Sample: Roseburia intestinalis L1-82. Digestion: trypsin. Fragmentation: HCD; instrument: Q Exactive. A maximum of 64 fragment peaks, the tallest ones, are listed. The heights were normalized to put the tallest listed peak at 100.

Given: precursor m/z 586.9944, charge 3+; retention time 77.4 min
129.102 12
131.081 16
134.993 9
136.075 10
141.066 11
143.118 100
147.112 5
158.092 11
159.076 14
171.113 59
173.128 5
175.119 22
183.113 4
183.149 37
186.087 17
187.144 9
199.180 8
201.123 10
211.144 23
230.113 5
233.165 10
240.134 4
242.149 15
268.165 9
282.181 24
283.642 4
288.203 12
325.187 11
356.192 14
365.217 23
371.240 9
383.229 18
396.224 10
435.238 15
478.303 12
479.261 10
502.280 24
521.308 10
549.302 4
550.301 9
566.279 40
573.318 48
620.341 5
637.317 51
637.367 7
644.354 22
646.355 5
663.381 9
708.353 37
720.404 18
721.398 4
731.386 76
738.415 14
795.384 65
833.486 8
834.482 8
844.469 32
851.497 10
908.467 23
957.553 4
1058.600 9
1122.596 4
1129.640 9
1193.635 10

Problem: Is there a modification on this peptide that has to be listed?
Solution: Affirmative: oxidation on M15.

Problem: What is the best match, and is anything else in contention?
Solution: GIANPIATILSAAMM(+15.99)LR
ID confidence: 95%

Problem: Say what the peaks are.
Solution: 175.119 (y1+), 288.203 (y2+), 435.238 (y3+), 566.279 (y4+), 283.642 (y4++), 637.317 (y5+), 708.353 (y6+), 795.384 (y7+), 908.467 (y8+), 1122.596 (y10+), 1193.635 (y11+), 171.113 (b2+), 242.149 (b3+), 356.192 (b4+), 637.367 (b7+), 738.415 (b8+), 851.497 (b9+), 158.092 (y1-NH3+), 371.240 (y3-CH4SO+), 573.318 (y5-CH4SO+), 644.354 (y6-CH4SO+), 731.386 (y7-CH4SO+), 844.469 (y8-CH4SO+), 957.553 (y9-CH4SO+), 502.280 (y9-H2O++), 1058.600 (y10-CH4SO+), 1129.640 (y11-CH4SO+), 549.302 (b6-NH3+), 620.341 (b7-NH3+), 720.404 (b8-H2O+), 833.486 (b9-H2O+), 143.118 (a2+), 131.081 (internal SA-CO), 141.066 (internal SA-H2O), 159.076 (internal SA), 173.128 (internal LS-CO), 183.113 (internal LS-H2O), 183.149 (internal PI-CO), 186.087 (internal AN), 201.123 (internal LS), 211.144 (internal PI), 230.113 (internal SAA), 282.181 (internal PIA), 325.187 (internal NPI), 383.229 (internal PIAT), 396.224 (internal IANP), 834.482 (b9-H2O+ 13C)

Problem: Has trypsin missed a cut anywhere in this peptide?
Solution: No missed cleavages.

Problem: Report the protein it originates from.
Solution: 3-isopropylmalate dehydrogenase (leuB, A0AAQ2Z883), residues 294 to 310 (other genes whose proteins hold it: 1).

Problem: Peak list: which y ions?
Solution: y1, y2, y3, y4, y5, y6, y7, y8, y10 and y11.